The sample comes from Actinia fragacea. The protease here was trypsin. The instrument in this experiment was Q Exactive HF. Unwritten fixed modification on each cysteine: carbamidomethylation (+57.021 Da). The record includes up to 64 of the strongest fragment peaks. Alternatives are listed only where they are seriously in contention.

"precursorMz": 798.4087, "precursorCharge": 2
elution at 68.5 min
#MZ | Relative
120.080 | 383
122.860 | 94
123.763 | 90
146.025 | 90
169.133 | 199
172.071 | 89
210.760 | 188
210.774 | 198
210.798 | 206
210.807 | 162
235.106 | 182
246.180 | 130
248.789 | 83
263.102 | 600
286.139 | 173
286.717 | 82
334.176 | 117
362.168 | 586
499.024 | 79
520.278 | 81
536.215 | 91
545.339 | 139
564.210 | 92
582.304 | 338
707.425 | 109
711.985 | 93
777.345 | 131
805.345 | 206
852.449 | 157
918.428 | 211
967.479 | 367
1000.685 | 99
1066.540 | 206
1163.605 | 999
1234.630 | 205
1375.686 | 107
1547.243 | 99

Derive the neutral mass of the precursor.
The m/z less the proton mass (1.00728), all multiplied by 2, is 1594.803 Da.

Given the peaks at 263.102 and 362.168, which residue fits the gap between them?
The gap amounts to 99.066; the matching residue is valine (V) at residue mass 99.068.

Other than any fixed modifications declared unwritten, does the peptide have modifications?
No.

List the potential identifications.
#1 FDVAPVDGSYWIVK, probability 99%

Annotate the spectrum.
246.180,y2
545.339,y4
852.449,y7
967.479,y8
1066.540,y9
1163.605,y10
582.304,y10++
1234.630,y11
263.102,b2
362.168,b3
235.106,a2
334.176,a3
286.139,internal DVA
120.080,immonium F

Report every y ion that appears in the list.
y2, y4, y7, y8, y9, y10 and y11.